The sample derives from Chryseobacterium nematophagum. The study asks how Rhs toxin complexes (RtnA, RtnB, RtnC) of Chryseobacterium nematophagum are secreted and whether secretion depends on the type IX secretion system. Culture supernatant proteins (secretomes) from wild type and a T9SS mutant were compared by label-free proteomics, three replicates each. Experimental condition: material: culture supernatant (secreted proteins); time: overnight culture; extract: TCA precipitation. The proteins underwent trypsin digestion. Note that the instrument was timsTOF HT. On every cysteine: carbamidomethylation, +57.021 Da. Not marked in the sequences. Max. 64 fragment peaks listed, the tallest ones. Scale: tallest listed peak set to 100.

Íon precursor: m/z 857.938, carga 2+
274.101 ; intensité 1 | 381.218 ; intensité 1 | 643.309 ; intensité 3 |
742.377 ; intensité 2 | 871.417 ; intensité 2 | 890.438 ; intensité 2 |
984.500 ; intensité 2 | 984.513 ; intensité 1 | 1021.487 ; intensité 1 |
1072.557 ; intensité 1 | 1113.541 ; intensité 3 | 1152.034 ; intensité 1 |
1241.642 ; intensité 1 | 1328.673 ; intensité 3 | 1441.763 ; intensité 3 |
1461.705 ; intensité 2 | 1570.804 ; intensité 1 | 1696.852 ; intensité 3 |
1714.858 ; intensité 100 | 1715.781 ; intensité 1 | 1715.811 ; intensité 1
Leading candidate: SGELSKEIEVFDFSK (high, 99%)
Mods: none | Molecular formula: C77H119N17O27 | Theoretical neutral mass: 1713.8461 Da | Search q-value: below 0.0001 | Order taken from the database: S1-G2, F11-D12, F13-K15
Peaks accounted for:
274.101: b_3
381.218: y_3
643.309: y_5
742.377: y_6
871.417: y_7
984.500: y_8
1072.557: b_10
1113.541: y_9
1241.642: y_10
1328.673: y_11
1441.763: y_12
1570.804: y_13
1714.858: prec